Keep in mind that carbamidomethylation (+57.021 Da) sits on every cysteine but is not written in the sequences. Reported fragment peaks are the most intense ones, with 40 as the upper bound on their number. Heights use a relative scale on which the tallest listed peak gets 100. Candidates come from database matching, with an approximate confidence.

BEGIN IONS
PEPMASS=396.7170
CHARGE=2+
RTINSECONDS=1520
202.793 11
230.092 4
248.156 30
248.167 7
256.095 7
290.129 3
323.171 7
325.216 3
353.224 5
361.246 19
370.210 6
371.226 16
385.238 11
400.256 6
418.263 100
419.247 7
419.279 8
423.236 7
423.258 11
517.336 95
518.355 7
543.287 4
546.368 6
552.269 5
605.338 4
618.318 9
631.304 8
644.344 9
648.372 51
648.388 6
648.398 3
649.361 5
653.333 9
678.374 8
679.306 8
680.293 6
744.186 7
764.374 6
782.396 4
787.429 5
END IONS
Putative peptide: GSMVGLTK, probability 0.99
Explained intensity: 60%
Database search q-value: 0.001
Protein match: SDR family oxidoreductase (NEF87_001311, A0ABY6HND7)
Protein positions: 193-200
Species: Candidatus Lokiarchaeum
Observed mass: 791.419 Da
Marked peaks:
248.156 y2
361.246 y3
371.226 int. VGLT
400.256 y4-H2O
418.263 y4
517.336 y5
648.372 y6

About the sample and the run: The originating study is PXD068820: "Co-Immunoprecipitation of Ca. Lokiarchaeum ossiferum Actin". The analysed material came from Candidatus Lokiarchaeum ossiferum. Conditions of this sample: material: formaldehyde-crosslinked cell lysate; treatment: anti-Lokiactin antibody pull-down; extract: immunoprecipitation, on-bead digest. The digesting enzyme was trypsin. The instrument in this experiment was timsTOF HT.